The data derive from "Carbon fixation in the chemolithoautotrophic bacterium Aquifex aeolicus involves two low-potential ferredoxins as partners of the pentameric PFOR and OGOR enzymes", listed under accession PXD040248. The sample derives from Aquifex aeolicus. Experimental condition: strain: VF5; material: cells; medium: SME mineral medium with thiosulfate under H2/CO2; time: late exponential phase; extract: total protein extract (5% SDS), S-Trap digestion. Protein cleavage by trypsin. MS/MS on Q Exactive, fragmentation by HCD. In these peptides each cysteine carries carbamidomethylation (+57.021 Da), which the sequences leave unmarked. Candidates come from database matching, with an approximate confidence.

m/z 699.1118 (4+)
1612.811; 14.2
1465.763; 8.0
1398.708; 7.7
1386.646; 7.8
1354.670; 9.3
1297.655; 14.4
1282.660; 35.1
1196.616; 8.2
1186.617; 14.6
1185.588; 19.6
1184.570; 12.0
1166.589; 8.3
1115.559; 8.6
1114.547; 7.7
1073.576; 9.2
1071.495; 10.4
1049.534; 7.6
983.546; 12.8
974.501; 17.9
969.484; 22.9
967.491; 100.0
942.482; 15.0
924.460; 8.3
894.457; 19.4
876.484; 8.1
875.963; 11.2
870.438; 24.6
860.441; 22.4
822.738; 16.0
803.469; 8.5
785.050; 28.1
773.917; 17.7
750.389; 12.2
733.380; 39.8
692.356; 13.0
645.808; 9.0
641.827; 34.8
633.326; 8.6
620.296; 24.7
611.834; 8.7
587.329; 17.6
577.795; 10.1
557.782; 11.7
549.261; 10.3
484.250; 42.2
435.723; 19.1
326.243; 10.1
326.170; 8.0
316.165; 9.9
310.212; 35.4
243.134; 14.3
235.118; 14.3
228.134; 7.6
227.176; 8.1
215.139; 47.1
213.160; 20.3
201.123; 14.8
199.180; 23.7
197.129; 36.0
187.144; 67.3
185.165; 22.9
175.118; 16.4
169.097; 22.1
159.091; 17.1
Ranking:
1. ITLISDRPYFGFTPAFPHLAMGWR, almost certain
Elemental formula: C134H193N33O31S
Calculated monoisotopic mass: 2792.4261 Da
Error: -2.9 ppm
Matched intensity: 65%
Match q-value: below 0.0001
Source protein: Sulfide-quinone reductase (sqr, O67931)
Location: 30-53
Organism: Aquifex aeolicus
Observed mass: 2792.418 Da
Order not shown by the fragments: I1-T2, S5-F12, M21-W23
Ions assigned:
* 967.491 = y8
* 187.144 = a2
* 215.139 = b2
* 484.250 = y8 2+
* 733.380 = y6
* 197.129 = b2-H2O
* 310.212 = b3-H2O
* 1282.660 = y11
* 641.827 = y11 2+
* 785.050 = y20 3+
* 620.296 = y5
* 870.438 = y7
* 199.180 = LI-CO internal
* 860.441 = y22 3+
* 169.097 = PA internal
* 1185.588 = y10
* 435.723 = y7 2+
* 159.091 = Imm-W
* 175.118 = y1
* 822.738 = y21 3+
* 201.123 = IS internal
* 235.118 = PH internal
* 692.356 = y12 2+
* 557.782 = y9 2+
* 549.261 = y4
* 316.165 = PAF internal
* 1115.559 = y9 isotope
* 227.176 = LI internal
* 1114.547 = y9